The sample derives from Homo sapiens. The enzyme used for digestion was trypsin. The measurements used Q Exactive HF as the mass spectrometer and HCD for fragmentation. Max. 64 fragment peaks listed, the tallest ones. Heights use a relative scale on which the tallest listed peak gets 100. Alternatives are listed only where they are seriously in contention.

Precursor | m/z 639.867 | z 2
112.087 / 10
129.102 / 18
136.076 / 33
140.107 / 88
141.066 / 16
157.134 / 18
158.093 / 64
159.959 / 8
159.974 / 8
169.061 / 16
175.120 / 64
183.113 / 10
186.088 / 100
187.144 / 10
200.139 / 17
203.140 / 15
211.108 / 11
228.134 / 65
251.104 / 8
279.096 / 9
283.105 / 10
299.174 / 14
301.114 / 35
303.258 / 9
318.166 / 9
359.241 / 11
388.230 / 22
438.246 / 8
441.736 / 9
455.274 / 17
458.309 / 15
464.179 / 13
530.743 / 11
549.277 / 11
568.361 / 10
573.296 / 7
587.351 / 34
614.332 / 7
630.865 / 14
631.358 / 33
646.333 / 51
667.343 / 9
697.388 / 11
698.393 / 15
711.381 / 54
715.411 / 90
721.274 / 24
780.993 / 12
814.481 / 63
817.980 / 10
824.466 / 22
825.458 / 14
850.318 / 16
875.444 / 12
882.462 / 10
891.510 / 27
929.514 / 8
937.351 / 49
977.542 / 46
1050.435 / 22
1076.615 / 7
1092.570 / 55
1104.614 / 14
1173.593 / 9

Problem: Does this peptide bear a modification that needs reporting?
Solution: No, nothing to report.

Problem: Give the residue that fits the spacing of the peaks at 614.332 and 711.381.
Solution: The residue matching the gap of 97.049 is proline (P), residue mass 97.053.

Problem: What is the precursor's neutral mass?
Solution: A neutral mass of 1277.719 Da follows from (m/z − 1.00728) × 2.

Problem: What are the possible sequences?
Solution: ANIRLPPEVNR
How sure: 0.99

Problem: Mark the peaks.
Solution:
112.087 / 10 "imm(R-NH3)"
129.102 / 18 "n/a"
136.076 / 33 "n/a"
140.107 / 88 "n/a"
141.066 / 16 "n/a"
157.134 / 18 "n/a"
158.093 / 64 "a2"
159.959 / 8 "n/a"
159.974 / 8 "n/a"
169.061 / 16 "b2-NH3"
175.120 / 64 "y1"
183.113 / 10 "n/a"
186.088 / 100 "b2"
187.144 / 10 "n/a"
200.139 / 17 "n/a"
203.140 / 15 "n/a"
211.108 / 11 "n/a"
228.134 / 65 "n/a"
251.104 / 8 "n/a"
279.096 / 9 "n/a"
283.105 / 10 "n/a"
299.174 / 14 "b3"
301.114 / 35 "n/a"
303.258 / 9 "n/a"
318.166 / 9 "n/a"
359.241 / 11 "n/a"
388.230 / 22 "y3"
438.246 / 8 "b4-NH3"
441.736 / 9 "n/a"
455.274 / 17 "b4"
458.309 / 15 "n/a"
464.179 / 13 "n/a"
530.743 / 11 "n/a"
549.277 / 11 "n/a"
568.361 / 10 "b5"
573.296 / 7 "n/a"
587.351 / 34 "n/a"
614.332 / 7 "y5"
630.865 / 14 "parent-H2O^2"
631.358 / 33 "parent-NH3^2"
646.333 / 51 "n/a"
667.343 / 9 "n/a"
697.388 / 11 "n/a"
698.393 / 15 "n/a"
711.381 / 54 "y6"
715.411 / 90 "n/a"
721.274 / 24 "n/a"
780.993 / 12 "n/a"
814.481 / 63 "n/a"
817.980 / 10 "n/a"
824.466 / 22 "y7"
825.458 / 14 "n/a"
850.318 / 16 "n/a"
875.444 / 12 "n/a"
882.462 / 10 "n/a"
891.510 / 27 "b8"
929.514 / 8 "n/a"
937.351 / 49 "n/a"
977.542 / 46 "n/a"
1050.435 / 22 "n/a"
1076.615 / 7 "y9-NH3"
1092.570 / 55 "n/a"
1104.614 / 14 "b10"
1173.593 / 9 "n/a"

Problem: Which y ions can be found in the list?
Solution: y1, y3, y5, y6 and y7.